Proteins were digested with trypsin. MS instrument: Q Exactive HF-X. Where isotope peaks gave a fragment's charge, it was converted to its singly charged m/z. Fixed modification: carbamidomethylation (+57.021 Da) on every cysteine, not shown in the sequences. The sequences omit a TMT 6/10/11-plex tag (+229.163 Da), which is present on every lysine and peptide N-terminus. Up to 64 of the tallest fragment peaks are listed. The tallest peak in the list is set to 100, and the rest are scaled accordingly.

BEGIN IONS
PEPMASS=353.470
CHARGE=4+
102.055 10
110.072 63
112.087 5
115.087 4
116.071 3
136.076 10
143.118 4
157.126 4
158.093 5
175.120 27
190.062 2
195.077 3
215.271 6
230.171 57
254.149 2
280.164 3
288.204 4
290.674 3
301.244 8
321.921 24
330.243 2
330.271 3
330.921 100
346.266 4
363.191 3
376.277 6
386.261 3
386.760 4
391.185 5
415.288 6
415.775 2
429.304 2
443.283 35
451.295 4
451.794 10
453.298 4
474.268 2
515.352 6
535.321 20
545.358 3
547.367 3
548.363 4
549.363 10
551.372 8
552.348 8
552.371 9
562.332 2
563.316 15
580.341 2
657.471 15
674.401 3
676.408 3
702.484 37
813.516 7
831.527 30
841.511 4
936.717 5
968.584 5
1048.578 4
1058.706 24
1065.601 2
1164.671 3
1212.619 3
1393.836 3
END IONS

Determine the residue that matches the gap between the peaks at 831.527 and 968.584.
Here the gap is 137.057, a match for histidine (H) with its residue mass of 137.059.

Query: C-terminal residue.
R, that is, arginine.

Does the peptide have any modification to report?
No reportable modification.

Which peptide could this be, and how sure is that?
VNHEGIKR, probability 98%

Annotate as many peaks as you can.
110.072 immonium H
230.171 whole tag
702.484 y4
443.283 b2
831.527 y5
175.120 y1
563.316 b3-NH3
102.055 immonium E
552.348 a3
301.244 a1
813.516 y5-H2O
415.288 a2
515.352 y2-NH3
968.584 y6
158.093 y1-NH3
112.087 immonium R-NH3
290.674 b3^2+
1065.601 y7-NH3
580.341 b3
562.332 b3-H2O

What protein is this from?
Zinc finger protein 687 (ZNF687, Q8N1G0), residues 1014 to 1021.